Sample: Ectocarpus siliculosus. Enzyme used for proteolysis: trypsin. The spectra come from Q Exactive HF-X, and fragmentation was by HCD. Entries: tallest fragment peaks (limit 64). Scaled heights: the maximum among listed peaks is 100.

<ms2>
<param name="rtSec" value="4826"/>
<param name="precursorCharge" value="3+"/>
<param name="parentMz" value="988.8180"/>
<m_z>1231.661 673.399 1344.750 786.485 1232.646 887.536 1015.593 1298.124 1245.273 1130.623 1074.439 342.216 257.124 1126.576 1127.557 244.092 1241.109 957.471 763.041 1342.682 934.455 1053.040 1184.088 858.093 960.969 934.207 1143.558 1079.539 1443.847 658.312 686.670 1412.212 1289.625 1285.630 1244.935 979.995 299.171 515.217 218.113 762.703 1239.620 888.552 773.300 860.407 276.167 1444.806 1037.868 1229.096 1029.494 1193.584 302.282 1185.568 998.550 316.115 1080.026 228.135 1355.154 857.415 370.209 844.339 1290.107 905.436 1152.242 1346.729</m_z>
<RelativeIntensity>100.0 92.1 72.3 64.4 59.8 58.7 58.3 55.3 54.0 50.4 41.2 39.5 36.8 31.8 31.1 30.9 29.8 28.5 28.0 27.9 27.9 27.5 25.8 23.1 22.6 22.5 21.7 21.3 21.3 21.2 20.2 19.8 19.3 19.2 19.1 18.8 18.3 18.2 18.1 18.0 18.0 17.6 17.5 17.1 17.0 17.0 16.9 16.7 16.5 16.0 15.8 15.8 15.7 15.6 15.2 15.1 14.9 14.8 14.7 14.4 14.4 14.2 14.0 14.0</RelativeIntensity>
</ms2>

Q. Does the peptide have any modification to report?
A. Yes, it bears carbamidomethylation on C11 and methylation on K14.

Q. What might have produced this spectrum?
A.
- AAGGLNNDFEC[Carbamidomethyl]DDK[Methyl]VLTDQTIGNLLTR [0.99]

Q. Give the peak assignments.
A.
| m/z | ion |
|---|---|
| 228.135 | int(LN) |
| 244.092 | int(DQ) |
| 257.124 | b4 |
| 276.167 | y2 |
| 299.171 | int(AGGL) |
| 342.216 | a5 |
| 370.209 | b5 |
| 673.399 | y6 |
| 786.485 | y7 |
| 887.536 | y8 |
| 979.995 | y17-NH3 2+ |
| 998.550 | y9-NH3 |
| 1015.593 | y9 |
| 1053.040 | y18 2+ |
| 1126.576 | y19 2+ |
| 1130.623 | y10 |
| 1184.088 | y20 2+ |
| 1231.661 | y11 |
| 1241.109 | y21 2+ |
| 1289.625 | y22-NH3 2+ |
| 1298.124 | y22 2+ |
| 1344.750 | y12 |

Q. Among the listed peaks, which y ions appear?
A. y2, y6, y7, y8, y9, y10, y11, y12, y18, y19, y20, y21 and y22.

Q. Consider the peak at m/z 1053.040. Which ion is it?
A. The ion y18 2+ accounts for m/z 1053.040: the last 18 residues (ECDDKVLTDQTIGNLLTR), charge 2+.

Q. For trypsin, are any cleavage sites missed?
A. Count: 0.

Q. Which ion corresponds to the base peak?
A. The peak at m/z 1231.661 is assigned to y11, which represents the last 11 residues (TDQTIGNLLTR), charge 1+.